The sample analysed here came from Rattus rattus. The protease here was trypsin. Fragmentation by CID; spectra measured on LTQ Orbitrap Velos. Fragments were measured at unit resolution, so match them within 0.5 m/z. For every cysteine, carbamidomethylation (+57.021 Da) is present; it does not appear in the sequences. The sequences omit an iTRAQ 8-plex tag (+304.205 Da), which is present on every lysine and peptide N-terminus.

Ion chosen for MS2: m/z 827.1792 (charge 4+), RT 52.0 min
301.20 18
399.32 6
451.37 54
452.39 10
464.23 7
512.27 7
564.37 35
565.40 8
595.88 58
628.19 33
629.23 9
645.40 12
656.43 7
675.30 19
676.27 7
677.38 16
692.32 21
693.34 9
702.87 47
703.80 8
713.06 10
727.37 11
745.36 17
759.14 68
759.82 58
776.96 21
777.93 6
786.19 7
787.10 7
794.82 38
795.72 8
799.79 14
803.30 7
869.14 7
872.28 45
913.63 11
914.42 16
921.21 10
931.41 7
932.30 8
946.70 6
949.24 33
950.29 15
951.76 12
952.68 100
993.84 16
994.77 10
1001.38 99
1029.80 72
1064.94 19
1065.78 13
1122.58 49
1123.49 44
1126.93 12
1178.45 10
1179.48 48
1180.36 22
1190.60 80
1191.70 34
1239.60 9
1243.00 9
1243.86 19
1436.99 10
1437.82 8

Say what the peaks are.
{"451.37": "y1 +K", "564.37": "y2 +L", "692.32": "y3 +Q", "949.24": "y5 +QE", "951.76": "y14^2+", "645.40": "b8^2+", "702.87": "b9^2+ +D", "759.14": "b10^2+ +I", "914.42": "b13^2+ +VPL", "993.84": "b14^2+ +C", "1029.80": "b15^2+ +A", "1064.94": "b16^2+ +A", "1122.58": "b17^2+ +D", "1179.48": "b18^2+ +I", "1243.00": "b19^2+ +Q", "675.30": "y3-NH3", "803.30": "y4-H2O", "931.41": "y5-H2O", "799.79": "b11-H2O^2+", "452.39": "y1 isotope", "565.40": "y2 isotope", "676.27": "y3-NH3 isotope", "693.34": "y3 isotope", "950.29": "y5 isotope"}

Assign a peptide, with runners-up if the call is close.
NTDEIM(+15.99)HQDIVPLCAADIQEQLK - 99%